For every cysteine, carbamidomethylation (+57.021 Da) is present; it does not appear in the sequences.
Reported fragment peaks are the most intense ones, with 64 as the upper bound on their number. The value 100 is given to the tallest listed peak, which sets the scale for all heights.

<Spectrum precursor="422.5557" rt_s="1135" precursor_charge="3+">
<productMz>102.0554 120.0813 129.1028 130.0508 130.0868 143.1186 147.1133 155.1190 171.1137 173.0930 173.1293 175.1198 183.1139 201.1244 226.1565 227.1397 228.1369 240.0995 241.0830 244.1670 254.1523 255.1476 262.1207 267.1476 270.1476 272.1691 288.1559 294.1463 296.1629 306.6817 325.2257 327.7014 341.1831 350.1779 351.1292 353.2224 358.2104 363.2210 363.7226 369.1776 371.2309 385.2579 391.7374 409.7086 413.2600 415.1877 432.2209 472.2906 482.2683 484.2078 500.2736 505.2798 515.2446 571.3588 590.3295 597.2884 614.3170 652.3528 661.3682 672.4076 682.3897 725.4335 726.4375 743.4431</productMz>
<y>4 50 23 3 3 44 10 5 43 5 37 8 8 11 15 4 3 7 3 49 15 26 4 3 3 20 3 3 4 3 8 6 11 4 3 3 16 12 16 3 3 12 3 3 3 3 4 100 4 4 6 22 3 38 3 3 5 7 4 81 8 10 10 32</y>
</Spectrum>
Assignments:
- 147.11: y1
- 244.17: y2
- 358.21: y3
- 505.28: y4
- 652.35: y5
- 371.23: b3
- 500.27: b4
- 614.32: b5
- 129.10: y1-H2O
- 130.09: y1-NH3
- 226.16: y2-H2O
- 227.14: y2-NH3
- 341.18: y3-NH3
- 353.22: b3-H2O
- 482.27: b4-H2O
- 597.29: b5-NH3
- 102.06: Imm-E
- 120.08: Imm-F
Proposed peptide: LKEENFFNPK (confidence 99%)
Monoisotopic mass: 1264.6452 Da; Error: +0.1 ppm; Matched intensity: 27%; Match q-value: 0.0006; From protein: Insulin-like growth factor 2 mRNA-binding protein 2 (IGF2BP2, Q9Y6M1); Position in protein: 496-505; Protein's organism: Homo sapiens; Precursor neutral mass: 1264.645 Da; Residues whose order the peaks leave open: L1-E3
Probably co-isolated: VATVSLPR, charge 2, m/z 421.76; its peaks: b2 171.11, y1 175.12, y3 385.26, y4 472.29, y5 571.36, y6 672.41, y7 743.44

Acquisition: Source species: Homo sapiens. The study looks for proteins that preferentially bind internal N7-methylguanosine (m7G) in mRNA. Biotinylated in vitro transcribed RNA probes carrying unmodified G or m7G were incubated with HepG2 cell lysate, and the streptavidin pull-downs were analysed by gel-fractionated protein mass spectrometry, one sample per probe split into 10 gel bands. Proteins were cut into peptides with trypsin. Instrument = Orbitrap Fusion Lumos.